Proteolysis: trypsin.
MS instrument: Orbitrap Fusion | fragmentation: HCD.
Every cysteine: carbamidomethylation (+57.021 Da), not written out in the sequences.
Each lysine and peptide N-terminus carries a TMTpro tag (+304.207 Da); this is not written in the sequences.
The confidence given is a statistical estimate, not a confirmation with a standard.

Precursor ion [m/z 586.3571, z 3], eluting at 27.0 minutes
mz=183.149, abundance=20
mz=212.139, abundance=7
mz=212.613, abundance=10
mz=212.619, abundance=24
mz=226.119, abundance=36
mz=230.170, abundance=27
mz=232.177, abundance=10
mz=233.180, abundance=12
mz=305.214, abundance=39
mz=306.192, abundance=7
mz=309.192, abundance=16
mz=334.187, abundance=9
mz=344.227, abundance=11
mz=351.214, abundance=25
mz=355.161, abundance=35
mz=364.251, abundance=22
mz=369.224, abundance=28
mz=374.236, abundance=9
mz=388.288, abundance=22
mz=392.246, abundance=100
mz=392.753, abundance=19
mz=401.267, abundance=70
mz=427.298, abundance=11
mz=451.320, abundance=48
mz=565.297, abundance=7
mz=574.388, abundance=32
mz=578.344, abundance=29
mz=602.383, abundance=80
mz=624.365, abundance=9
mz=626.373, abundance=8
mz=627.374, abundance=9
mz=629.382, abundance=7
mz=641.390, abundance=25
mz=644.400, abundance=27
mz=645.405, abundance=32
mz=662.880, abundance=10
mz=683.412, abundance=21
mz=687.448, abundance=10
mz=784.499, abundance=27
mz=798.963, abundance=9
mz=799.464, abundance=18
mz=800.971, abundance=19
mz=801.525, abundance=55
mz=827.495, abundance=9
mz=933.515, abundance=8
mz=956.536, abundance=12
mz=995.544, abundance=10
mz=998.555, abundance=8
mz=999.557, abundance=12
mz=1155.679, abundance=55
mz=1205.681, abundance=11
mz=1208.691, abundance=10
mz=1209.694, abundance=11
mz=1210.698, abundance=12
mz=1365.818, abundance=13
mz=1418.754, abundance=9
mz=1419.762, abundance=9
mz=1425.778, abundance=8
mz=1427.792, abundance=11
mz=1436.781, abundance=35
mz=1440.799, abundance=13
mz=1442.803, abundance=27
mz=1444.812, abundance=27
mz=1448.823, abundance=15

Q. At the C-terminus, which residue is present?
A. Residue: lysine (K).

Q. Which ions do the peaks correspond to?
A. 451.320 (y1 +K), 801.525 (y4 +PPR), 401.267 (y4++), 1155.679 (y7 +PQE), 578.344 (y7++), 1365.818 (y9 +PL), 683.412 (y9++), 392.246 (b1 +S), 602.383 (b3 +PL), 827.495 (b5 +PQ), 956.536 (b6 +E), 687.448 (y3-NH3), 344.227 (y3-NH3++), 784.499 (y4-NH3), 392.753 (y4-NH3++), 626.373 (y8-NH3++), 364.251 (a1), 574.388 (a3), 226.119 (internal-PQ), 351.214 (internal-PPR), 355.161 (internal-PQE), 565.297 (internal-PLPQE), 305.214 (whole tag)

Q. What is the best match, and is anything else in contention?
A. SPLPQEPPRK
Confidence: high, 99%
Runners-up: nothing close

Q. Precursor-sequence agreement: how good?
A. Against the calculated m/z of 586.3570, the error is +0.1 ppm.

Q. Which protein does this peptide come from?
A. Alpha-1-inhibitor 3 (A1i3, P14046), residues 713 to 722 (not unique: other genes encoding it, 1).

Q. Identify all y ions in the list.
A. y1, y4, y7 and y9.